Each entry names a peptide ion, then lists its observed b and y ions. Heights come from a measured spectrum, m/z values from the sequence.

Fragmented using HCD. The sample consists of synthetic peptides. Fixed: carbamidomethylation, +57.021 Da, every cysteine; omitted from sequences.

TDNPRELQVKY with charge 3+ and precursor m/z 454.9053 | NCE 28
[182.081, 14] <y(1)>; [217.082, 38] <b(2)>; [292.643, 1] <b(5)++>; [310.176, 26] <y(2)>; [331.125, 4] <b(3)>
[409.245, 13] <y(3)>; [477.736, 2] <b(8)++>; [516.795, 72] <y(8)++>; [537.303, 6] <y(4)>; [573.817, 100] <y(9)++>
[631.330, 80] <y(10)++>; [650.387, 2] <y(5)>; [713.321, 1] <b(6)>; [779.430, 1] <y(6)>; [826.405, 1] <b(7)>
[954.464, 6] <b(8)>; [1053.532, 4] <b(9)>

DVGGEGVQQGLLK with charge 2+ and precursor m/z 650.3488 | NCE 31
[147.113, 50] <y(1)>; [215.103, 45] <b(2)>; [260.197, 47] <y(2)>; [272.124, 12] <b(3)>; [329.146, 11] <b(4)>
[373.281, 11] <y(3)>; [430.302, 23] <y(4)>; [458.188, 8] <b(5)>; [515.210, 6] <b(6)>; [558.361, 23] <y(5)>
[686.420, 44] <y(6)>; [785.488, 12] <y(7)>; [842.509, 81] <y(8)>; [971.552, 20] <y(9)>; [1028.573, 23] <y(10)>
[1085.595, 100] <y(11)>

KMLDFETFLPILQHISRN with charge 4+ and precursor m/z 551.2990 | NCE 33
[133.061, 1] <y(1)>; [289.162, 1] <y(2)>; [313.672, 3] <y(5)++>; [359.877, 18] <y(9)+++>; [373.227, 2] <b(3)>
[376.194, 8] <y(3)>; [377.701, 1] <y(6)++>; [397.572, 1] <y(10)+++>; [433.210, 2] <b(7)++>; [434.243, 11] <y(7)++>
[488.254, 5] <b(4)>; [489.278, 8] <y(4)>; [490.785, 7] <y(8)++>; [539.312, 100] <y(9)++>; [595.854, 13] <y(10)++>
[626.337, 14] <y(5)>; [635.322, 6] <b(5)>; [669.388, 3] <y(11)++>; [719.912, 2] <y(12)++>; [754.395, 10] <y(6)>
[764.365, 7] <b(6)>; [865.412, 8] <b(7)>; [867.480, 13] <y(7)>; [980.564, 2] <y(8)>; [1012.481, 9] <b(8)>
[1077.616, 3] <y(9)>

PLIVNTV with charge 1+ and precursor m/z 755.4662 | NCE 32
[211.144, 100] <b(2)>; [219.134, 12] <y(2)>; [324.228, 96] <b(3)>; [333.177, 7] <y(3)>; [423.297, 47] <b(4)>
[432.245, 6] <y(4)>; [537.340, 25] <b(5)>; [638.387, 14] <b(6)>

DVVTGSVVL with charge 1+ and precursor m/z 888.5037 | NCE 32
[215.103, 59] <b(2)>; [231.170, 12] <y(2)>; [314.171, 100] <b(3)>; [415.219, 53] <b(4)>; [472.240, 19] <b(5)>
[559.272, 45] <b(6)>; [658.341, 15] <b(7)>

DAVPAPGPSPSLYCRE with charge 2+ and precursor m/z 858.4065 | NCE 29
[187.071, 7] <b(2)>; [286.140, 6] <b(3)>; [383.193, 2] <b(4)>; [464.192, 1] <y(3)>; [554.758, 6] <y(9)++>
[583.269, 3] <y(10)++>; [627.255, 2] <y(4)>; [631.795, 100] <y(11)++>; [667.314, 6] <y(12)++>; [715.840, 24] <y(13)++>
[765.375, 3] <y(14)++>; [924.424, 7] <y(7)>; [1011.456, 1] <y(8)>; [1108.509, 4] <y(9)>; [1165.531, 4] <y(10)>
[1262.583, 13] <y(11)>; [1333.620, 1] <y(12)>; [1430.673, 2] <y(13)>

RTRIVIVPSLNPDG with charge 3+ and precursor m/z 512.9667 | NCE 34
[191.066, 2] <y(2)>; [288.119, 55] <y(3)>; [313.708, 1] <b(5)++>; [370.250, 4] <b(6)++>; [402.162, 2] <y(4)>
[419.785, 19] <b(7)++>; [468.311, 7] <b(8)++>; [511.827, 57] <b(9)++>; [568.369, 40] <b(10)++>; [625.391, 100] <b(11)++>
[739.494, 1] <b(6)>; [838.562, 4] <b(7)>; [1022.647, 1] <b(9)>